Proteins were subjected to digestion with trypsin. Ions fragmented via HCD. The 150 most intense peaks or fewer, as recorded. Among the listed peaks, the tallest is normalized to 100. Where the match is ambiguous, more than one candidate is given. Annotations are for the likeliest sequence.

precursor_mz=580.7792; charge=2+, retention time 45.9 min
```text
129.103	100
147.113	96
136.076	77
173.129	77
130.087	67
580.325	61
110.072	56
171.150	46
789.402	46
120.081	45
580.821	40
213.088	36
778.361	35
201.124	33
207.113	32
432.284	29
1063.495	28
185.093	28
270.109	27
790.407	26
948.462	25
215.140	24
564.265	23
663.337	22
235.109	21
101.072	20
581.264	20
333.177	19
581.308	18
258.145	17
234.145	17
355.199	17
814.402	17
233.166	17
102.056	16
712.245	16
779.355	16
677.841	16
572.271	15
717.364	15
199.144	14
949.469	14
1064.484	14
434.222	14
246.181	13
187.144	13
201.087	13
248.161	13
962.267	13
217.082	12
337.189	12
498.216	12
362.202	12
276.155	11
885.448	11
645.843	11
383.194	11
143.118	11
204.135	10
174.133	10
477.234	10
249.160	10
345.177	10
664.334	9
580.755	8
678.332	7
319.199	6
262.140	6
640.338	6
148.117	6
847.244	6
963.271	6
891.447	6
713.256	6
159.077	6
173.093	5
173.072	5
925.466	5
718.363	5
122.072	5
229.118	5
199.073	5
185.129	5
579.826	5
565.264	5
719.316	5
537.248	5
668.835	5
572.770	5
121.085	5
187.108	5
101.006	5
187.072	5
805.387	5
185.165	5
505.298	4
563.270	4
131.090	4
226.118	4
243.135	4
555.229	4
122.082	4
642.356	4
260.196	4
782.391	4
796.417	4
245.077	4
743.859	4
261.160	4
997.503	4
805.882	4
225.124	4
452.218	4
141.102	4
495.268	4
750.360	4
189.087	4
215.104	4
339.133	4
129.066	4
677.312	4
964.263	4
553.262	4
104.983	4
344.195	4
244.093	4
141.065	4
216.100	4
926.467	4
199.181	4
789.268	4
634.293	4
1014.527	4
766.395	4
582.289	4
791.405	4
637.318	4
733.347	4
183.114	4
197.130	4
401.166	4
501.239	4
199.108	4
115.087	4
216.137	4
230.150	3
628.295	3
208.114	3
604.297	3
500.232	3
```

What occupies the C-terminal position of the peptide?
Lysine, i.e. K.

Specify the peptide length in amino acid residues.
11 residues long.

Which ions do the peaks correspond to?
147.11 [y1] | 234.15 [y2] | 362.20 [y3] | 477.23 [y4] | 564.27 [y5] | 663.34 [y6] | 778.36 [y7] | 891.45 [y8] | 948.46 [y9] | 1063.50 [y10] | 213.09 [b2] | 270.11 [b3] | 383.19 [b4] | 498.22 [b5] | 129.10 [y1-H2O] | 130.09 [y1-NH3] | 216.14 [y2-H2O] | 344.20 [y3-H2O] | 345.18 [y3-NH3] | 185.09 [a2] | 355.20 [a4] | 401.17 [int DGLD] | 101.07 [immonium Q] | 131.09 [y1-NH3 13C] | 148.12 [y1 13C] | 565.26 [y5 13C] | 664.33 [y6 13C] | 949.47 [y9 13C]

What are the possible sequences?
PDGLDVSDQSK
Assignment confidence: 99%

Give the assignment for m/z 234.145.
Peak at m/z 234.145, assigned y2: the last 2 residues (SK), charge 1+.

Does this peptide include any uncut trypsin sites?
Zero missed sites.

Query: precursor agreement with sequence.
The deviation from the calculated m/z of 580.7751 is +7.0 ppm.

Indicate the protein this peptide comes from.
Zinc finger CCHC domain-containing protein 24 (ZCCHC24, Q8N2G6), residues 210 to 220.